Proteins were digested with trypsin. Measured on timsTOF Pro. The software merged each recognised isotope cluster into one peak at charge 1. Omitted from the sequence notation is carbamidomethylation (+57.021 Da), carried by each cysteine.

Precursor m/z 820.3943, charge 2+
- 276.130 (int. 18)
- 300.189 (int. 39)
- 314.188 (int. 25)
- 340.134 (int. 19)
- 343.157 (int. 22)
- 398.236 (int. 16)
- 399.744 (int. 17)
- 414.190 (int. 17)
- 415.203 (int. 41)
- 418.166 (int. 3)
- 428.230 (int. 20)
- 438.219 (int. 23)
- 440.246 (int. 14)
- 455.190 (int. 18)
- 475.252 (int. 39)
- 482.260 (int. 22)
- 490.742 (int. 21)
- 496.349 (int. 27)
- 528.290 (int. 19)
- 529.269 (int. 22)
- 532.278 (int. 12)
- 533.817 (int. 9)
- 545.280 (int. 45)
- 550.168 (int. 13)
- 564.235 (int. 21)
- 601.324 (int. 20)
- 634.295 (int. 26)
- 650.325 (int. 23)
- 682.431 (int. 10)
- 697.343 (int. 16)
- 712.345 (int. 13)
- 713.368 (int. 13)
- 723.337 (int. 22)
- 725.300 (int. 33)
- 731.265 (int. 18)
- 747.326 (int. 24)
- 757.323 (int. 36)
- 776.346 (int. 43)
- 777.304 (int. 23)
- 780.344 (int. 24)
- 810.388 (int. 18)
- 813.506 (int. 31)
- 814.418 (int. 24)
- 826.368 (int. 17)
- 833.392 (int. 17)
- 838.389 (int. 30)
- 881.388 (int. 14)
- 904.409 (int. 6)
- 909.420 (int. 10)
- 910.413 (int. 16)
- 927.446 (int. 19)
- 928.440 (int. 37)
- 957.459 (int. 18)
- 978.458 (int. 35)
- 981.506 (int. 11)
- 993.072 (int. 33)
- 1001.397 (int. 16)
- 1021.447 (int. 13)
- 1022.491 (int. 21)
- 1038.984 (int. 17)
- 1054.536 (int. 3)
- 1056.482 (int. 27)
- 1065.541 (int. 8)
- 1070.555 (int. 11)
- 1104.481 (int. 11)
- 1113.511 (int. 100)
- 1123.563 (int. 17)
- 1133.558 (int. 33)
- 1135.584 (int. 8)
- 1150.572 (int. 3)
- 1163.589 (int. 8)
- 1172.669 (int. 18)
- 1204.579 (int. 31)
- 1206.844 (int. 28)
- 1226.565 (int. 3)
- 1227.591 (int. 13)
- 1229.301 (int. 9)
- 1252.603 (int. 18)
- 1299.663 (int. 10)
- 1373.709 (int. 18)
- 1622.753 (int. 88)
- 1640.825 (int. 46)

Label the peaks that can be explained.
y2 +AW 276.13
y6 712.35
y8 +TN 927.45
y9 +W 1113.51
b3 +DVQ 343.16
b4 +A 414.19
b6 +LW 713.37
b7 +T 814.42
b8 +N 928.44
y8-H2O 909.42
y8-NH3 910.41

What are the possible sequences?
DVQALWTNDHALAW
Certainty: 98%
Next best: none

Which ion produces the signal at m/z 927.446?
Identity of m/z 927.446: y8 - the last 8 residues (TNDHALAW), charge 1+.

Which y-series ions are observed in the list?
y2, y6, y8 and y9.